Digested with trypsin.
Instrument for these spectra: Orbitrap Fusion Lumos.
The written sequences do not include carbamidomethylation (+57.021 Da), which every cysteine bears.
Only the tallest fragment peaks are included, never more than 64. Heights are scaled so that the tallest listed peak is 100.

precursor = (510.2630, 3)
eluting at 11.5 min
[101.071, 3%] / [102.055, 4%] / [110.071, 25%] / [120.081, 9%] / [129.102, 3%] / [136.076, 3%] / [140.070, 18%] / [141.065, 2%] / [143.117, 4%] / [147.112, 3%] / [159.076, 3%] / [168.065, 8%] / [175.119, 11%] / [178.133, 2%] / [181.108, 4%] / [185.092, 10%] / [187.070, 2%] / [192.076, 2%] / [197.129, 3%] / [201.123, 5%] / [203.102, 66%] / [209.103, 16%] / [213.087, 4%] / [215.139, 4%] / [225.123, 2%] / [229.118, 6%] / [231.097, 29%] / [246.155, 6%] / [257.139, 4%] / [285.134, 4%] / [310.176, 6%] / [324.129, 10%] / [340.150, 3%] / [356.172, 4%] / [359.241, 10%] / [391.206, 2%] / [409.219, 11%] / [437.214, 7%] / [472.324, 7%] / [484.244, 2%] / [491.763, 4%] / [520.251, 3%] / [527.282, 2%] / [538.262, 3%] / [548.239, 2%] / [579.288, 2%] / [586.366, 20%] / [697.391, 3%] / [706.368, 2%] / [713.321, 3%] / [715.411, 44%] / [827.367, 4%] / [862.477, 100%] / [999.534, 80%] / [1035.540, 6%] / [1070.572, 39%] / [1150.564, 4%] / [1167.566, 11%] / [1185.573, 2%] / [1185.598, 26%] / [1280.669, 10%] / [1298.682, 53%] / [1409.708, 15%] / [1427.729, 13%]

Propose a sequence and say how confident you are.
TELDAHFENLLAR
Probability: 99%

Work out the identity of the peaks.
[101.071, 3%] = ? / [102.055, 4%] = immonium E / [110.071, 25%] = immonium H / [120.081, 9%] = immonium F / [129.102, 3%] = ? / [136.076, 3%] = ? / [140.070, 18%] = ? / [141.065, 2%] = ? / [143.117, 4%] = ? / [147.112, 3%] = ? / [159.076, 3%] = int. DA-CO / [168.065, 8%] = ? / [175.119, 11%] = y1 / [178.133, 2%] = ? / [181.108, 4%] = int. AH-CO / [185.092, 10%] = ? / [187.070, 2%] = int. DA / [192.076, 2%] = ? / [197.129, 3%] = ? / [201.123, 5%] = int. LD-CO / [203.102, 66%] = a2 / [209.103, 16%] = int. AH / [213.087, 4%] = b2-H2O / [215.139, 4%] = ? / [225.123, 2%] = ? / [229.118, 6%] = int. LD / [231.097, 29%] = b2 / [246.155, 6%] = y2 / [257.139, 4%] = int. HF-CO / [285.134, 4%] = int. HF / [310.176, 6%] = ? / [324.129, 10%] = int. DAH / [340.150, 3%] = ? / [356.172, 4%] = int. AHF / [359.241, 10%] = y3 / [391.206, 2%] = ? / [409.219, 11%] = ? / [437.214, 7%] = int. LDAH / [472.324, 7%] = y4 / [484.244, 2%] = ? / [491.763, 4%] = y8-NH3 2+ / [520.251, 3%] = ? / [527.282, 2%] = y9-NH3 2+ / [538.262, 3%] = ? / [548.239, 2%] = ? / [579.288, 2%] = ? / [586.366, 20%] = y5 / [697.391, 3%] = y6-H2O / [706.368, 2%] = ? / [713.321, 3%] = ? / [715.411, 44%] = y6 / [827.367, 4%] = ? / [862.477, 100%] = y7 / [999.534, 80%] = y8 / [1035.540, 6%] = ? / [1070.572, 39%] = y9 / [1150.564, 4%] = ? / [1167.566, 11%] = ? / [1185.573, 2%] = ? / [1185.598, 26%] = y10 / [1280.669, 10%] = y11-H2O / [1298.682, 53%] = y11 / [1409.708, 15%] = y12-H2O / [1427.729, 13%] = y12

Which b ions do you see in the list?
b2.

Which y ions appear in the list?
y1, y2, y3, y4, y5, y6, y7, y8, y9, y10, y11 and y12.